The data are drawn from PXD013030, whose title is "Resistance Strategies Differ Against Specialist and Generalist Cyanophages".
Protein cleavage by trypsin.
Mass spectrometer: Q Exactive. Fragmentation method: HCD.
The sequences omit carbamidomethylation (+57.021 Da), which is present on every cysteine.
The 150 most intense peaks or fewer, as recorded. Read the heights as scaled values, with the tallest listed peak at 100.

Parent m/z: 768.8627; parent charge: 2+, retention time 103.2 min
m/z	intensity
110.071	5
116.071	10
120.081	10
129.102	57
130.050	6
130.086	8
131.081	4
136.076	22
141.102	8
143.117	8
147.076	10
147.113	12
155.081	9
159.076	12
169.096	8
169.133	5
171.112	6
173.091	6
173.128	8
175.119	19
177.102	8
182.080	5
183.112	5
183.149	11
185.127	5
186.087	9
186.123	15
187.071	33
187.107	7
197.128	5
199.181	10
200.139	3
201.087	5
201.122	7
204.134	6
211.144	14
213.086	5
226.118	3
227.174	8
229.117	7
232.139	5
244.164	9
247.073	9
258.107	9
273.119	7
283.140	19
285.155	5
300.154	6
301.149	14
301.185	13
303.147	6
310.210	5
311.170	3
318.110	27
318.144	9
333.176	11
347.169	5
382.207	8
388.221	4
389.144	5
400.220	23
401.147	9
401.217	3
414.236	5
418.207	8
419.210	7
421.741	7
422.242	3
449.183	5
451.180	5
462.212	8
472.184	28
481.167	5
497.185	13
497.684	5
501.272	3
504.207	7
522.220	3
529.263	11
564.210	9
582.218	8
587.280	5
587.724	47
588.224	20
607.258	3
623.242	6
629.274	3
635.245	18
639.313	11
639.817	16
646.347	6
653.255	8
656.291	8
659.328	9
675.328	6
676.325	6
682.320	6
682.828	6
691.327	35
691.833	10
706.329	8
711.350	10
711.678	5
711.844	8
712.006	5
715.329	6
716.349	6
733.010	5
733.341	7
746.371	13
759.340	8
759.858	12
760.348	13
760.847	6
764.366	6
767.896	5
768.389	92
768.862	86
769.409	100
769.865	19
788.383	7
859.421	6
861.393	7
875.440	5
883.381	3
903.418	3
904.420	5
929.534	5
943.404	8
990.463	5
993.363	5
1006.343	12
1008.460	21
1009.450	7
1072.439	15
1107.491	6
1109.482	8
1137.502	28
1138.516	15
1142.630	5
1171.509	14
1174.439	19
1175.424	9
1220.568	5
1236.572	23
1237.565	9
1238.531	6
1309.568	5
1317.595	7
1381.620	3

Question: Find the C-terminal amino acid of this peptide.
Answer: Lysine, written K.

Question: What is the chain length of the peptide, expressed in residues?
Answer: Residue count: 14.

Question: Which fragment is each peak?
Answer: imm(F) (120.081); y1-H2O (129.102); y1-NH3 (130.086); y1 (147.113); b3-H2O (283.140); int GNL (285.155); int LEG (300.154); b3 (301.149); y3 (333.176); b4-H2O (382.207); b4 (400.220); int GKVE (414.236); y4 (462.212); b5 (529.263); y12²⁺ (682.828); y13²⁺ (711.350); y7 (746.371); precursor-H2O²⁺ (759.858); precursor-NH3²⁺ (760.348); precursor-NH3²⁺ iso1 (760.847); precursor²⁺ (768.862); y8 (861.393); y9-H2O (990.463); y9 (1008.460); y10 (1137.502); y11 (1236.572); y11 iso1 (1237.565)

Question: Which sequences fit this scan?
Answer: N[Deamidated]GKVEFDGNLEGEK - 98%

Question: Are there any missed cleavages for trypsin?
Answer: The missed-cleavage count is 1, with no cut after K3.